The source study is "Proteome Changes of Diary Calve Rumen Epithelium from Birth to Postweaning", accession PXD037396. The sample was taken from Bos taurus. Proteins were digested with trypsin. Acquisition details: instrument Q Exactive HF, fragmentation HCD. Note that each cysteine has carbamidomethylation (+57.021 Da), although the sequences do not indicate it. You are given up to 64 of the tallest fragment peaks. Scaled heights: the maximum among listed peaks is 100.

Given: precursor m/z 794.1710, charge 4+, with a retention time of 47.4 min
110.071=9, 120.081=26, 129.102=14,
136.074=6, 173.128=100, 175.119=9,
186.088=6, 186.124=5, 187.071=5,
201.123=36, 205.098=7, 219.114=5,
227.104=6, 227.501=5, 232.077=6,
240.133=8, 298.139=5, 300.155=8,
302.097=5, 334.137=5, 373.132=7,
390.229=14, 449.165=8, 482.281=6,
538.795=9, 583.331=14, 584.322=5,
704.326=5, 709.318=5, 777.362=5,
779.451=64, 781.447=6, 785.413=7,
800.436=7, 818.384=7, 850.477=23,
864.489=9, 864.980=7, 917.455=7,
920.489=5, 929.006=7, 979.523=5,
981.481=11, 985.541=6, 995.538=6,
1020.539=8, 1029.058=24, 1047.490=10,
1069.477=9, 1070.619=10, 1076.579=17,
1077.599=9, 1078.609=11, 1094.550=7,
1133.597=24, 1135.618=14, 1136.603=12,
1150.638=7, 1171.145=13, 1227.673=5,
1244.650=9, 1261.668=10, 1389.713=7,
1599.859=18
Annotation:
y1 175.119
y4 482.281
y5 583.331
y7 779.451
y7^2 390.229
y8 850.477
y9 979.523
y10 1076.579
y10^2 538.795
y11 1133.597
y12 1261.668
y13 1389.713
y15 1599.859
y15^2 800.436
y16^2 864.489
y17^2 929.006
y18^2 985.541
y19^2 1029.058
y20^2 1078.609
y21^2 1135.618
y22^2 1171.145
y23^2 1227.673
b2 201.123
y12-NH3 1244.650
y17-NH3^2 920.489
y19-NH3^2 1020.539
a2 173.128
internal-AN 186.088
internal-GE 187.071
internal-FG 205.098
internal-PE 227.104
internal-PEA 298.139
internal-DAL 300.155
internal-GED 302.097
internal-FGE 334.137
internal-GEDA 373.132
internal-FGED 449.165
H immonium 110.071
F immonium 120.081
Peptide call: SIFGEDALANVSIEKPIQQGPEAPVTGHIR
Probability: 0.99
PTMs: none; Chemical formula: C140H225N39O45; Bonds covered: 20 of 29; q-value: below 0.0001; Protein: Coatomer subunit beta (COPB1, A0JN39); Residues: 899-928; Protein's organism: Bos taurus; Precursor neutral mass: 3172.655 Da; Order not fixed by the main ion series: S1-I2, F3-A7, P16-I17, P24-V25, G27-I29